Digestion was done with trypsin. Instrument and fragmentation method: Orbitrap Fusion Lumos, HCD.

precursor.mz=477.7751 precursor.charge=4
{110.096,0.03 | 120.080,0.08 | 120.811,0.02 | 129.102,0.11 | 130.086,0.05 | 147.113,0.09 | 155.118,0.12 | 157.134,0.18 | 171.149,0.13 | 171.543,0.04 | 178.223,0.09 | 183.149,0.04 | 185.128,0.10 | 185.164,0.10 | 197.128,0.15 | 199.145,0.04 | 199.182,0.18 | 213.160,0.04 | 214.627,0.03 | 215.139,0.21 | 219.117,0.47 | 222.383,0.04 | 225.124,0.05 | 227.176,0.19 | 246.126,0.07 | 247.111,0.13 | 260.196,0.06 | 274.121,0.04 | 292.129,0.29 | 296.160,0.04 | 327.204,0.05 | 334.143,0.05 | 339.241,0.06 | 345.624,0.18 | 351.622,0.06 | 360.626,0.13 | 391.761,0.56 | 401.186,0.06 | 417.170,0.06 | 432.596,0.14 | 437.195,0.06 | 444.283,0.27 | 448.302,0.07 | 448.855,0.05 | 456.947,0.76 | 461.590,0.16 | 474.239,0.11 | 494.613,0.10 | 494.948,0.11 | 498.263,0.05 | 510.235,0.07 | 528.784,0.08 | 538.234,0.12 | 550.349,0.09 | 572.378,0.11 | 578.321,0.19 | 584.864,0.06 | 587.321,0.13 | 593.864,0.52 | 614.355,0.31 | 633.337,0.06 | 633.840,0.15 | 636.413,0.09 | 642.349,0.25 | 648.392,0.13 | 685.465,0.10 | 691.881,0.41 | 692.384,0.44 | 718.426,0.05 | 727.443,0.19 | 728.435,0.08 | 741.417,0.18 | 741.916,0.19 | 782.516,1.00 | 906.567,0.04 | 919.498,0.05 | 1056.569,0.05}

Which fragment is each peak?
692.384 (y11++ isotope); 691.881 (y11++); 642.349 (y10++); 215.139 (a2+); 578.321 (y9++); 741.916 (y12++ isotope); 741.417 (y12++); 461.590 (y11+++); 633.840 (y10-NH3++); 129.102 (y1-H2O+); 494.948 (y12+++ isotope); 494.613 (y12+++); 147.113 (y1+); 528.784 (y8++); 633.337 (y10-H2O++); 260.196 (y2+); 1056.569 (y8+); 130.086 (y1-NH3+); 919.498 (y7+); 225.124 (b2-H2O+); 296.160 (b3-H2O+)

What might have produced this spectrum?
ELALVVQVHNRPEYLK (99%)
Probable second peptide in the scan: M[+15.9949]VSGFIPLKPTVK, 3+, precursor 478.28. Ions: 247.111 (b2+); 334.143 (b3+); 444.283 (y4+); 538.234 (b5+); 572.378 (y5+); 685.465 (y6+); 782.516 (y7+)